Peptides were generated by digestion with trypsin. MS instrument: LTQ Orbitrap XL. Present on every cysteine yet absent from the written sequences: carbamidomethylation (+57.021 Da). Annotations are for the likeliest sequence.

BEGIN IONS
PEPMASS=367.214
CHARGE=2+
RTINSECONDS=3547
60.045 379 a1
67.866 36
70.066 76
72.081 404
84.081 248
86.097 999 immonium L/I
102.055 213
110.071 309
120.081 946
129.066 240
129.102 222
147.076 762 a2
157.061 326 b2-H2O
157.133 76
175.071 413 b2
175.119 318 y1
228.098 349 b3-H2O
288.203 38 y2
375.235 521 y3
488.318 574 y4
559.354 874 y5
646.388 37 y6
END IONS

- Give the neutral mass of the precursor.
  Take the m/z, subtract 1.00728, multiply what remains by 2, and you get 732.413 Da.

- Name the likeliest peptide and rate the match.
  SSALSIR
Assignment confidence: 99%